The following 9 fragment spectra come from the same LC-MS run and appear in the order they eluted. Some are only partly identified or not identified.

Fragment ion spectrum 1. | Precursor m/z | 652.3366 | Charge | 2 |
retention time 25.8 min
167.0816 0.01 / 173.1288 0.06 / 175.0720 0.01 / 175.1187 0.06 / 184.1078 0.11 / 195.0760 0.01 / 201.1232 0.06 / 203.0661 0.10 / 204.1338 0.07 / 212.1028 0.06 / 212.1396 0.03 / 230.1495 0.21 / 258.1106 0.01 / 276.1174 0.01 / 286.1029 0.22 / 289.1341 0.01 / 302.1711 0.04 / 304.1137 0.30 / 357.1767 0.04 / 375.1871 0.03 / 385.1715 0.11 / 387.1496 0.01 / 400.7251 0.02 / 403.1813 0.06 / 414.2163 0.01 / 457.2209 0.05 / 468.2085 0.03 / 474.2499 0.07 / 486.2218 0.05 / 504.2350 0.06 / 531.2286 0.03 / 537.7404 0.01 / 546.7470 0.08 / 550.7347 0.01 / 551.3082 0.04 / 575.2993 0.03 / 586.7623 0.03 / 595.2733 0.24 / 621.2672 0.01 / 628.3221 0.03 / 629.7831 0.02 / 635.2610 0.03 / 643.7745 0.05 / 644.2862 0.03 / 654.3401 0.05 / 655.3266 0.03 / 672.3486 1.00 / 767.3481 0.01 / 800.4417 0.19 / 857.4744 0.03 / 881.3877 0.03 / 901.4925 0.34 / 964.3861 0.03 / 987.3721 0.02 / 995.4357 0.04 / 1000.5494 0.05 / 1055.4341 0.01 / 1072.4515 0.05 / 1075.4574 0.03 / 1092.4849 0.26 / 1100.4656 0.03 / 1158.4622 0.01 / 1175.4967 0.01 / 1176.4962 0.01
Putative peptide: unassigned

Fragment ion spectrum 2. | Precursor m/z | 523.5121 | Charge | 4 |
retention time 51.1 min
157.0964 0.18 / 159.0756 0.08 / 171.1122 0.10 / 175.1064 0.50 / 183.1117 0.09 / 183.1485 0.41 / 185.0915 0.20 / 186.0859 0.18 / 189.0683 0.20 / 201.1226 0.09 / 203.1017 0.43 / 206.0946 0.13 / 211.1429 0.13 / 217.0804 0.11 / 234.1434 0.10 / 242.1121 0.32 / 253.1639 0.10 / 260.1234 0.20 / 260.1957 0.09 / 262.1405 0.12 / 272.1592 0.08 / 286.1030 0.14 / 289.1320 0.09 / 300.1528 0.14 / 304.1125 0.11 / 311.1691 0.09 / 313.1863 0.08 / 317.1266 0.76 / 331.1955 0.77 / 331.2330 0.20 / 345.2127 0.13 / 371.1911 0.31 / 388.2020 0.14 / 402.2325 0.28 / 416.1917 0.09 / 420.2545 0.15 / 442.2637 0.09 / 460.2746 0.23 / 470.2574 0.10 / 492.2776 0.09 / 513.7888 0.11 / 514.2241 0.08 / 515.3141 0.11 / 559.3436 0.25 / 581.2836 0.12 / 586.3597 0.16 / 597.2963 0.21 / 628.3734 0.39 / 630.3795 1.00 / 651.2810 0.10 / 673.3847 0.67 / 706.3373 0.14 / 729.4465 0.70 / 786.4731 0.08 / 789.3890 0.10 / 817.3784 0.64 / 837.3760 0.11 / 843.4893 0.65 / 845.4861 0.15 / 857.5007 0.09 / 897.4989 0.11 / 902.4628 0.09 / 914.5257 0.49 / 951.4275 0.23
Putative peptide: IRPDDYGIPITAQHHDDK, probability 85%
Modifications: none
Calculated mass: 2090.0181 Da
Specificity: one end was not made by the enzyme
Residues the ladder does not order: I1-D5, Y6-G7, P9-I10, T11-Q13, H15-D16, D17-K18
Assignments: b7 = 817.3784, y8 = 951.4275, b5 = 597.2963, y2 = 262.1405, y10^2+ = 581.2836, a7 = 789.3890, y5 = 651.2810, b2-NH3 = 253.1639, y4 = 514.2241

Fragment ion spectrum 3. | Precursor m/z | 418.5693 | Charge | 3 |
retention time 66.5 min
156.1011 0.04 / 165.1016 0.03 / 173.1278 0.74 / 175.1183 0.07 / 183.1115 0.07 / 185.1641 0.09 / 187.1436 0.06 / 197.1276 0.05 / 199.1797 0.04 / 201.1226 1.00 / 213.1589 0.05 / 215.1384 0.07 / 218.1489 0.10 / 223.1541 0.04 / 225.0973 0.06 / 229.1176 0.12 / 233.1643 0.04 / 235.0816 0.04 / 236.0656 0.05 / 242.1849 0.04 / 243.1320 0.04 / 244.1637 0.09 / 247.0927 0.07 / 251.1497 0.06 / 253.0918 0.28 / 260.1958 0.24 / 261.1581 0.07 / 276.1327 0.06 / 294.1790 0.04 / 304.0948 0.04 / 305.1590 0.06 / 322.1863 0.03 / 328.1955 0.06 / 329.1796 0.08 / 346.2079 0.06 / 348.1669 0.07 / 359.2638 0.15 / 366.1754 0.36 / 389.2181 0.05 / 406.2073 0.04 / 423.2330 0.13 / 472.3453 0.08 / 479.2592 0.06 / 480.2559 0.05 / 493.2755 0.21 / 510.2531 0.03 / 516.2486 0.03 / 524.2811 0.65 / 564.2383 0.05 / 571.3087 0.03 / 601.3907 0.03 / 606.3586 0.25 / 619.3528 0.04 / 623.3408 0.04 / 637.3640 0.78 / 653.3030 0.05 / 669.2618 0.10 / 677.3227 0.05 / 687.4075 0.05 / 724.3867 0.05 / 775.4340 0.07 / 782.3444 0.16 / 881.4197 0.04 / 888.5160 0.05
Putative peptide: LDHIC[Propionamide]EIVLK, probability 90%
Modifications: propionamide on C5
Calculated mass: 1252.6849 Da
Residues the ladder does not order: L1-D2, L9-K10
Assignments: a2 = 201.1226, b3 = 366.1754, y2 = 260.1958, b6 = 782.3444, y3 = 359.2638, b2 = 229.1176, y4 = 472.3453, y6 = 775.4340, b3-H2O = 348.1669, b4 = 479.2592, y7 = 888.5160, b5 = 653.3030, y2-H2O = 242.1849, internal-C[Propionamide]EIV = 516.2486, y5 = 601.3907

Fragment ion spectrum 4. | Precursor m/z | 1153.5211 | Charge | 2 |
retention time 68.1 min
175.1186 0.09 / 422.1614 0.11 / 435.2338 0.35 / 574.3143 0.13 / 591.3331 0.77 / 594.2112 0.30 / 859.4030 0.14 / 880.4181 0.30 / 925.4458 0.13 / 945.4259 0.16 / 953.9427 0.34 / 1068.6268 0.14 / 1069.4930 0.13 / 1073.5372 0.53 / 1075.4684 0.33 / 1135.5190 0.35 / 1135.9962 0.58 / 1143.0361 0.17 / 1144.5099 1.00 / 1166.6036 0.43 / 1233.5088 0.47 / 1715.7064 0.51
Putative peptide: GINDGDYVYVDGNPVDRPYR with a sodium ion in place of a proton (+21.982 Da) (unlocalised), probability 40%
Assignments: precursor-H2O^2+ = 1144.5099, y4 = 591.3331, y9 = 1073.5372, b16 = 1715.7064, b11 = 1233.5088, y3 = 435.2338, b6 = 594.2112, y4-NH3 = 574.3143, b4 = 422.1614, y1 = 175.1186

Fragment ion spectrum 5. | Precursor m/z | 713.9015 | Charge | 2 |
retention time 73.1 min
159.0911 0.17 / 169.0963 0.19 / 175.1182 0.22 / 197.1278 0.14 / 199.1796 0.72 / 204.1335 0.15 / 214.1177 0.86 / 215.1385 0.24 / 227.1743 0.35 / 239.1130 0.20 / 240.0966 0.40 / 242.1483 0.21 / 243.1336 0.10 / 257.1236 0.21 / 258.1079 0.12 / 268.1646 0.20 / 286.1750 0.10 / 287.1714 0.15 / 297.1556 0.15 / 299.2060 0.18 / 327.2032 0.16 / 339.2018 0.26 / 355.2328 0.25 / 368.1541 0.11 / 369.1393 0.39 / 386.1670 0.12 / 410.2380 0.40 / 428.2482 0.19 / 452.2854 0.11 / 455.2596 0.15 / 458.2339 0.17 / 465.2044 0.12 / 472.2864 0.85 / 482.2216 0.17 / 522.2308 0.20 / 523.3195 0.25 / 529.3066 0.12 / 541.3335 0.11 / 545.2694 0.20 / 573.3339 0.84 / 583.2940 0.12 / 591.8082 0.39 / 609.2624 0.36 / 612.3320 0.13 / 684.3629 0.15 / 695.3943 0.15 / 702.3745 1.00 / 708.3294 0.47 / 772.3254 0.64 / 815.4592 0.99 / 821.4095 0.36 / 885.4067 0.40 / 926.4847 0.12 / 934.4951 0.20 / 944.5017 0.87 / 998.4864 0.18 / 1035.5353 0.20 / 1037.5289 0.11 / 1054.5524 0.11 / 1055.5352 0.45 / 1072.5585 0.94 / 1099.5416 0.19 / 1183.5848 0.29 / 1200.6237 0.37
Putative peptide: LIQQELETP[Oxidation]IAR, probability 70%
Assignments: y6 = 702.3745, y7 = 815.4592, y9 = 1072.5585, y8 = 944.5017, y4 = 472.2864, y5 = 573.3339, a2 = 199.1796, y9-NH3 = 1055.5352, internal-QE-H2O = 240.0966, y10-H2O^2+ = 591.8082, y10 = 1200.6237, b2 = 227.1743, y10-NH3 = 1183.5848, b3 = 355.2328, internal-EL-CO = 215.1385, y1 = 175.1182, internal-QQ = 257.1236, internal-IQ = 242.1483, y4-NH3 = 455.2596, y6-H2O = 684.3629, b5 = 612.3320, y8-H2O = 926.4847, internal-QQE = 386.1670, internal-QE = 258.1079, internal-QQE-H2O = 368.1541, y9-H2O = 1054.5524, internal-EL = 243.1336

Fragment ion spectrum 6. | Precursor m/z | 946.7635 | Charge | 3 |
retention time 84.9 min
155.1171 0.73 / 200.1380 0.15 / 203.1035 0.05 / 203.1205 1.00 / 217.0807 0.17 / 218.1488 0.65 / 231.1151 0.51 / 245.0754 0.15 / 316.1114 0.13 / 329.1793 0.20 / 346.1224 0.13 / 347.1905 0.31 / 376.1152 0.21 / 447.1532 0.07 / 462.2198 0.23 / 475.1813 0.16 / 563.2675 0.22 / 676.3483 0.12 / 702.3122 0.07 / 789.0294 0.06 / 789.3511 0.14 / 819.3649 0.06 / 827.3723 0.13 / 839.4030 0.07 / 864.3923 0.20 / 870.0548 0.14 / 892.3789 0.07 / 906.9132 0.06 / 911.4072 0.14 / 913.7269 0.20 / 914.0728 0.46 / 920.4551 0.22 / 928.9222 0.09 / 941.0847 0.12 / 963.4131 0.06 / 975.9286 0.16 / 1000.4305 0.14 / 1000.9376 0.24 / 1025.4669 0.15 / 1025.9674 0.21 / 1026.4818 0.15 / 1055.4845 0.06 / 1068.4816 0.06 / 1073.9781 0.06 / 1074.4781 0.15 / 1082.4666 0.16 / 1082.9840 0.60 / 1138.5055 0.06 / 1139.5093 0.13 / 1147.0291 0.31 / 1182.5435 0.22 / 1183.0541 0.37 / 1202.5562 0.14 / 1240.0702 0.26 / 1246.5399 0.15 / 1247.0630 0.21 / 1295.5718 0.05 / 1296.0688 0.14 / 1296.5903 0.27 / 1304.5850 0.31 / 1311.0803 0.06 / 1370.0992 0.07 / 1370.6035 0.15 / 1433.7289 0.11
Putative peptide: VMEDAKN[Deamidated]VENDRYAFSEYISEEAK, probability 98%
Modifications: deamidation on N7
Calculated mass: 2837.2702 Da
Source protein: 2-oxoacid:ferredoxin oxidoreductase, beta subunit (forB, A0A0K2G8D4)
Residues the ladder does not order: N10-D11, R12-A14, S16-E17, S20-E21, A23-K24
Assignments: a2 = 203.1205, y2 = 218.1488, y18^2+ = 1082.9840, b2 = 231.1151, y20^2+ M+1 = 1183.0541, y3 = 347.1905, y22^2+ = 1304.5850, y19^2+ = 1147.0291, y21^2+ = 1240.0702, b17^2+ M+1 = 1000.9376, y5 = 563.2675, y20^2+ = 1182.5435, y17^2+ M+1 = 1025.9674, internal-MED = 376.1152, y3-H2O = 329.1793, internal-SE = 217.0807, y16^2+ = 975.9286, b4 = 475.1813, b11 = 1246.5399, y17^2+ = 1025.4669, internal-ED = 245.0754, y2-H2O = 200.1380, y23^2+ M+1 = 1370.6035, y18-NH3^2+ = 1074.4781, y15^2+ = 911.4072, y22-NH3^2+ = 1296.0688, b17^2+ = 1000.4305, y22^3+ = 870.0548, y10 = 1202.5562, b7 = 789.3511, internal-SEE = 346.1224, internal-EDA = 316.1114, precursor-NH3^3+ = 941.0847, y6 = 676.3483, internal-MEDA = 447.1532, y23^2+ = 1370.0992, y7 = 839.4030, y9 = 1055.4845, y18-H2O^2+ = 1073.9781, b22^2+ = 1311.0803, b19^2+ = 1138.5055, y22-H2O^2+ = 1295.5718

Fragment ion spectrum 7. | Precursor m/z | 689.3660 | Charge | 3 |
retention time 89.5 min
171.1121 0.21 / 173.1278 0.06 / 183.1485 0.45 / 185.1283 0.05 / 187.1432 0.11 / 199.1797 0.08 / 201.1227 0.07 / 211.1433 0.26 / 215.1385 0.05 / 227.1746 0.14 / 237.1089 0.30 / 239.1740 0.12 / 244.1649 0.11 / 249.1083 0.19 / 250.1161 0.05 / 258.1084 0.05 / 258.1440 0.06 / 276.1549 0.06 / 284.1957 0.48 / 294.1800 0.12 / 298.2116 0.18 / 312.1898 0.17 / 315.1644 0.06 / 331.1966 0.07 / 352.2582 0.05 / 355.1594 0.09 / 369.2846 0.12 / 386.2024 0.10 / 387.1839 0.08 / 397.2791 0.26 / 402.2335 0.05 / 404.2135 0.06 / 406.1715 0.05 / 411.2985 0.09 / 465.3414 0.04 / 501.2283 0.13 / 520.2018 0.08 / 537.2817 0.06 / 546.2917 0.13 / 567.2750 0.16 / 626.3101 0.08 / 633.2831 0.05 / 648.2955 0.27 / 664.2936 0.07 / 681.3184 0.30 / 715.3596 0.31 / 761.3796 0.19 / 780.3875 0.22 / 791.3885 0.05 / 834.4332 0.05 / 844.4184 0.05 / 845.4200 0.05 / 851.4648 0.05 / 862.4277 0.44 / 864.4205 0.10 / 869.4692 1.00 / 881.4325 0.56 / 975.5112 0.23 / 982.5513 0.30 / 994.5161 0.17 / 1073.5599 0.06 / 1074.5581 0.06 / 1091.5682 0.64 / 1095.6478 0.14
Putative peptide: ITKAE[Carbamidomethyl]DGGIGARGPWEPVR, probability 20%; ITKAED[Carbamidomethyl]GGIGARGPWEPVR, probability 10%; ITKAEDGGIGARGPWE[Carbamidomethyl]PVR, probability 5%
These differ only in where the modification sits.
Assignments for the first candidate: y16^2+ = 862.4277, b6 = 715.3596, a2 = 187.1432, b2 = 215.1385

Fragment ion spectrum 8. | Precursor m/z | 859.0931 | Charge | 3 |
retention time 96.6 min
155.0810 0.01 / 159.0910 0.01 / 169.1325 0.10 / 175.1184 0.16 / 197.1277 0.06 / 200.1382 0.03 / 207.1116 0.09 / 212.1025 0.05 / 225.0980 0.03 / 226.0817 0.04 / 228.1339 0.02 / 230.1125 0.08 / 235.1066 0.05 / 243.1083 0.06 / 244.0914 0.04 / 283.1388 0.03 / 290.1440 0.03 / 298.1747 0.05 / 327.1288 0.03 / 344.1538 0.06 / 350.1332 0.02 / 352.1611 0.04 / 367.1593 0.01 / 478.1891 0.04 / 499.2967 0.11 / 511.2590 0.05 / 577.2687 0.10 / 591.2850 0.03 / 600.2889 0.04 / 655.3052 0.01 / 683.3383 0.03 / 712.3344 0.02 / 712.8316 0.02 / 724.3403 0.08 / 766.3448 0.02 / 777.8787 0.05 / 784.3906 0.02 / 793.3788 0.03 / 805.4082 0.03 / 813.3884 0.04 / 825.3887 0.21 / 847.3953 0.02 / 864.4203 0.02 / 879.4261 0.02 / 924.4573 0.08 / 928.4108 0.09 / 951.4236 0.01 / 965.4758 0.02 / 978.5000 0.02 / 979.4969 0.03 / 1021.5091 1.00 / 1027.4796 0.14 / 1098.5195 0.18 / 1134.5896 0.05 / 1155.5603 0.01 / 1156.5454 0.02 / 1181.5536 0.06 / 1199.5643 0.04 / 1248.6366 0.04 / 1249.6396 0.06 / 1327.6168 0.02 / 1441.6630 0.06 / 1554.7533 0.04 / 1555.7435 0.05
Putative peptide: AYDQVVHDVATQNLPVTFC[Propionamide]IDR, probability 70%
Assignments: y8 = 1021.5091, y6 = 825.3887, b10 = 1098.5195, y1 = 175.1184, b9 = 1027.4796, internal-PV-CO = 169.1325, a2 = 207.1116, b8 = 928.4108, internal-TQ = 230.1125, y7 = 924.4573, y5 = 724.3403, b13 = 1441.6630, internal-TQN = 344.1538, internal-QN = 243.1083, b11-H2O = 1181.5536, internal-PV = 197.1277, y10 M+1 = 1249.6396, b2 = 235.1066, b14^2+ = 777.8787, internal-PVT = 298.1747, y8^2+ = 511.2590, b14 M+1 = 1555.7435, y9 = 1134.5896, internal-TQ-H2O = 212.1025, y10 = 1248.6366, b14 = 1554.7533, internal-VHD = 352.1611, b11 = 1199.5643, b4 = 478.1891, b11^2+ = 600.2889, b7 = 813.3884, internal-DQ = 244.0914, y2 = 290.1440, b11-H2O^2+ = 591.2850, internal-QV-CO = 200.1382, b3 = 350.1332, b13-H2O^2+ M+1 = 712.8316, b13-H2O^2+ = 712.3344, internal-QV = 228.1339, b12 = 1327.6168, b12-H2O^2+ = 655.3052

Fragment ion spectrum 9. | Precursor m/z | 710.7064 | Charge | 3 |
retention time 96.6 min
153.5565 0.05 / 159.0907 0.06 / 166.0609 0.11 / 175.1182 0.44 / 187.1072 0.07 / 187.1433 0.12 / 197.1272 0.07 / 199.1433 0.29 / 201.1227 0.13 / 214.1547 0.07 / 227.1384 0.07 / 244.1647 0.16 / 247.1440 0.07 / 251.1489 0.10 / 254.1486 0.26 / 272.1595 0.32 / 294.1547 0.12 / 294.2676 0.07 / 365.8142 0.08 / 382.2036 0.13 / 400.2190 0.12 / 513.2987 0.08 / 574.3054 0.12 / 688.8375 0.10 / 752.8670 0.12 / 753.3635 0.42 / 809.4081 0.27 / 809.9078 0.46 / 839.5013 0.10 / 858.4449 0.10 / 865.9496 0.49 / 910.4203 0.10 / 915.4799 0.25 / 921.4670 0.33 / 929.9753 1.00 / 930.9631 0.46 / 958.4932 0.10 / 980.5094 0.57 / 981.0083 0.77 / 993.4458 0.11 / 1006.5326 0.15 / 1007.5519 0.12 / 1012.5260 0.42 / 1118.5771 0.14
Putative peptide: unknown

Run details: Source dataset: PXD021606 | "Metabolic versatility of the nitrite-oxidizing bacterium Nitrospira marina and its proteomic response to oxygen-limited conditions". Sampled organism(s): Nitrospira marina Nb-295. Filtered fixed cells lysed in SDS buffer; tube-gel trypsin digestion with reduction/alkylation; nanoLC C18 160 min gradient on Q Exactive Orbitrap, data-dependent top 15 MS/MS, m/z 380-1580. Conditions of this sample: strain: Nb-295; material: cells. Proteins were cut into peptides with trypsin. The measurements were made on Q Exactive.